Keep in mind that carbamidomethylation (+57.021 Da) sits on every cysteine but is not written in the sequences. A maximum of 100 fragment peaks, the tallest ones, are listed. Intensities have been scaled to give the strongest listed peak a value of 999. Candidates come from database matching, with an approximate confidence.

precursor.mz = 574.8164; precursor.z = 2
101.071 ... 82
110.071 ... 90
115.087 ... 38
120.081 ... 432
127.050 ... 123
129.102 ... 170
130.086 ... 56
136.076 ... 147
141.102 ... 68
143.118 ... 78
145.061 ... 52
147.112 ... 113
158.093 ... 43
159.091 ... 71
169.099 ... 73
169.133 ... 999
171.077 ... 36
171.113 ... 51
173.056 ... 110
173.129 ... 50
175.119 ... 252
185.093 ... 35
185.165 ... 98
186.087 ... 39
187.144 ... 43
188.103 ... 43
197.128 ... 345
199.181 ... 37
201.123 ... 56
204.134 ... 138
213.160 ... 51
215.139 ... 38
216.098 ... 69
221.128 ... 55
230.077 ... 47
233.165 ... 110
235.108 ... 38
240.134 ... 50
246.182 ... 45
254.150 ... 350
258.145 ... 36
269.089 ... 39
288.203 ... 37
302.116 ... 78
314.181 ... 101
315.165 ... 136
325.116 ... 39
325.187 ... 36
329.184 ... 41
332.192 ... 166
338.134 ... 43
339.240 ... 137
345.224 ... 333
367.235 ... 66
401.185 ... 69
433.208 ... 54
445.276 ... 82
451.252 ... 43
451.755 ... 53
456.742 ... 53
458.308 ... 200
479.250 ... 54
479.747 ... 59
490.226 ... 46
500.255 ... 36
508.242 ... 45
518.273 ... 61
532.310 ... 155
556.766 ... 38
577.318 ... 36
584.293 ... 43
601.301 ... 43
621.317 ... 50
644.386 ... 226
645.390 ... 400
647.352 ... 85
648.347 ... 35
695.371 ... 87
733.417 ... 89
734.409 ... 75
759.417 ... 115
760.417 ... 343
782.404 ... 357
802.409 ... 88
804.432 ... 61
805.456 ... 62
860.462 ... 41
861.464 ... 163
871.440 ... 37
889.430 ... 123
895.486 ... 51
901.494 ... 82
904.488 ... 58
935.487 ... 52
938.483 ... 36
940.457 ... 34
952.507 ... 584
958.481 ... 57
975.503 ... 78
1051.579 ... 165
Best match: PVGISYSIQGK
Probability correct: 99%
Close rivals: none found
Error: -4.8 ppm | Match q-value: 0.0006 | Precursor neutral mass: 1147.618 Da
Peak labels:
mz,ion
101.071,Q immonium
129.102,y1-18
130.086,y1-17
136.076,Y immonium
147.112,y1
169.133,a2
197.128,b2
204.134,y2
254.150,b3
258.145,y5-17^2+
314.181,y3-18
315.165,y3-17
329.184,internal SIQ
332.192,y3
338.134,internal SYS
339.240,a4
367.235,b4
445.276,y4
532.310,y5
695.371,y6
782.404,y7
895.486,y8
935.487,y9-17
952.507,y9
1051.579,y10

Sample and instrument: Enzyme used for proteolysis: trypsin. Fragmentation was done with HCD.